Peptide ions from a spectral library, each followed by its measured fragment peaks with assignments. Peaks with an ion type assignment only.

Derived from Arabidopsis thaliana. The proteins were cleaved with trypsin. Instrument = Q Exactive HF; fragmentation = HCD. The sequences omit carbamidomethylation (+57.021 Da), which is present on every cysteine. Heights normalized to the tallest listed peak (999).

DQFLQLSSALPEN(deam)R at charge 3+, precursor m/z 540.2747
* 832.410,999 (b7)
* 401.182,143 (y3-H2O)
* 419.193,110 (y3)
* 611.324,61 (y5-H2O)
* 815.387,55 (b7-NH3)
* 629.327,45 (y5)
* 290.150,38 (y2)
* 120.081,32 (immonium F)
* 688.363,26 (y12++)
* 175.119,14 (y1)
* 558.288,12 (y10++)
* 494.252,12 (y9++)
* 129.113,11 (immonium R)
Confidence: strong, 90%

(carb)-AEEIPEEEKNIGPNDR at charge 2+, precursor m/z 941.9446
* 373.135,999 (b3)
* 1397.660,799 (y12)
* 699.338,449 (y12++)
* 244.093,270 (b2)
* 558.263,230 (y5)
* 259.092,195 (internal EE)
* 933.929,169 (precursor-NH3++ 13C)
* 486.219,156 (b4)
* 175.119,131 (y1)
* 933.429,127 (precursor-NH3++)
* 115.050,84 (b1)
* 485.187,61 (internal PEEE)
* 785.388,59 (y7)
* 1042.521,53 (y9)
* 755.879,46 (y13++)
* 913.483,45 (y8)
* 227.102,38 (internal PE)
* 671.344,35 (y6)
* 458.222,30 (a4)
* 501.240,27 (y4)
* 586.281,27 (y10++)
* 345.142,27 (a3)
Confidence: strong, 90%